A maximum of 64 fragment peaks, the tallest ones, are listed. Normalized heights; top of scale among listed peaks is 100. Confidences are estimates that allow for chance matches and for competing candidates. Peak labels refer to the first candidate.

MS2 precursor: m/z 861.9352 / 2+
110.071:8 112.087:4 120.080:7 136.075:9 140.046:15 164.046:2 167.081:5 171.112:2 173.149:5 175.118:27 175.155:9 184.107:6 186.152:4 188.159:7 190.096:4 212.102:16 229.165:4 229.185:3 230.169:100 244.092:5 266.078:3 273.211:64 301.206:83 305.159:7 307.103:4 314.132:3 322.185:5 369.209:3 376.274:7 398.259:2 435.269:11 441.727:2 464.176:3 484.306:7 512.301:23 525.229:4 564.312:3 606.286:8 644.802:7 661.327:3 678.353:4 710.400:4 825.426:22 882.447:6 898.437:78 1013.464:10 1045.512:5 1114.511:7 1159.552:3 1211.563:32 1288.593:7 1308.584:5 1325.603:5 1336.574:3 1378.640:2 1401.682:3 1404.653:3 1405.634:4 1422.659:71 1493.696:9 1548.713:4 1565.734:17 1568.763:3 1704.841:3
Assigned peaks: 112.087 is imm. R-NH3; 120.080 is imm. F; 136.075 is imm. Y; 175.118 is y(1); 184.107 is internal-PN-CO; 212.102 is internal-PN; 230.169 is intact tag; 244.092 is internal-NE; 273.211 is a(1); 301.206 is b(1); 305.159 is y(2)-NH3; 314.132 is internal-PTD; 322.185 is y(2); 398.259 is b(2); 435.269 is y(3); 464.176 is internal-GYNE; 484.306 is a(3); 512.301 is b(3); 525.229 is internal-PNPTD; 564.312 is y(4); 606.286 is y(10)^2; 661.327 is y(5)-NH3; 678.353 is y(5); 710.400 is b(5); 825.426 is b(6); 882.447 is b(7); 898.437 is y(7); 1013.464 is y(8); 1045.512 is b(8); 1114.511 is y(9); 1159.552 is b(9); 1211.563 is y(10); 1288.593 is b(10); 1308.584 is y(11)-NH3; 1325.603 is y(11); 1401.682 is b(11); 1404.653 is y(12)-H2O; 1405.634 is y(12)-NH3; 1422.659 is y(12)
Possible sequences:
* (+229.16)-APNPTDGYNEIFR (very high, 99%)
Chemical formula: C74[13C]4H116N19[15N]O24
Precursor mass error: -1.0 ppm
Explained intensity: 83%
Bonds covered: 12 of 12
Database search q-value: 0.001
From protein: Uncharacterized protein (NEMVEDRAFT_v1g243058, A7S5T2)
Residues: 184-196
Species: Nematostella vectensis
Specificity: one end was not made by the enzyme
Order not shown by the fragments: none

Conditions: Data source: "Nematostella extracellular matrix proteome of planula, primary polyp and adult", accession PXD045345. Sample organism: Nematostella vectensis. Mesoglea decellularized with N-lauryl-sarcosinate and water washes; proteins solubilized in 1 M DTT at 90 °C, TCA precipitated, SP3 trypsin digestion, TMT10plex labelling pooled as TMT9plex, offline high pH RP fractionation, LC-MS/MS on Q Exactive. Conditions of this sample: material: decellularized mesoglea (extracellular matrix). The protein sample was treated with trypsin for digestion. Measured on Q Exactive.